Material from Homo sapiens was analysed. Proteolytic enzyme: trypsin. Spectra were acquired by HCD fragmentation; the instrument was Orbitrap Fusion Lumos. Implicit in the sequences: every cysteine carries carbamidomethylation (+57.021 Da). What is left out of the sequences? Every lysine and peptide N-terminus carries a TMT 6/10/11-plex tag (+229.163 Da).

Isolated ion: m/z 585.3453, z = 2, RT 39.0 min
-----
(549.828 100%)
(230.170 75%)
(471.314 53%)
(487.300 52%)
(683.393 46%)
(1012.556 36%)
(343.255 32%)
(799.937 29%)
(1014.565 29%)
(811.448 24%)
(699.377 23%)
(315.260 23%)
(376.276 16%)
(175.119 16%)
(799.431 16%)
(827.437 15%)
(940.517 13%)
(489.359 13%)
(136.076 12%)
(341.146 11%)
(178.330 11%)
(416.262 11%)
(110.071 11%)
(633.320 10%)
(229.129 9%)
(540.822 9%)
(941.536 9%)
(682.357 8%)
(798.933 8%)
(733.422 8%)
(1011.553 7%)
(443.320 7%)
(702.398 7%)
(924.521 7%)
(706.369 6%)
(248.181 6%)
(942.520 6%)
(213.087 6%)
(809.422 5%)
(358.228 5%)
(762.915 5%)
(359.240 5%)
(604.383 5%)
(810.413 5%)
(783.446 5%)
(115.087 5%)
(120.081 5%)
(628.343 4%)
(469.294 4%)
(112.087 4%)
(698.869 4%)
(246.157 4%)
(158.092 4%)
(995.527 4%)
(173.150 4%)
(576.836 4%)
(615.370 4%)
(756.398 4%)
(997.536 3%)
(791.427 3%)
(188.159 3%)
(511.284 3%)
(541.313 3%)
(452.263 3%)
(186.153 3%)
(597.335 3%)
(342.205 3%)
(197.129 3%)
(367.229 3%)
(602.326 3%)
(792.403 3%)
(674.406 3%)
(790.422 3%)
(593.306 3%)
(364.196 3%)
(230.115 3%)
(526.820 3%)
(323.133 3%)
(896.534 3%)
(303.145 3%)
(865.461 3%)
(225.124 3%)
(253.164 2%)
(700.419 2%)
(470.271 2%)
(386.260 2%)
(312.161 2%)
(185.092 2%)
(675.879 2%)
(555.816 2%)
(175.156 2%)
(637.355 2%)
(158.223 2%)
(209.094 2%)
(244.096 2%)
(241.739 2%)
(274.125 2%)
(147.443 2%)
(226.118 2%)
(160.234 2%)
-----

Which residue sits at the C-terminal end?
Alanine [A].

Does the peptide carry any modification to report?
Modifications to report: none.

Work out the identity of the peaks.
{"112.087": "R-NH3 immonium", "229.129": "y2-NH3", "230.170": "tag ion", "246.157": "y2", "315.260": "a1", "341.146": "internal QPD", "343.255": "b1", "359.240": "y3", "443.320": "a2", "470.271": "y4-NH3", "471.314": "b2", "487.300": "y4", "540.822": "b7++", "576.836": "parent-NH3++", "602.326": "y5", "682.357": "y6-NH3", "683.393": "b4", "699.377": "y6", "809.422": "y7-H2O", "810.413": "y7-NH3", "811.448": "b5", "827.437": "y7"}

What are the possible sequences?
{"LQPDQLRA": 0.99}

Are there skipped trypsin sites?
The sequence shows 1: after R7.

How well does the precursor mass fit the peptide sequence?
Referenced to the computed m/z of 585.3456, the error is -0.6 ppm.

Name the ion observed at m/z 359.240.
The peak at m/z 359.240 is y3: the last 3 residues (LRA), charge 1+.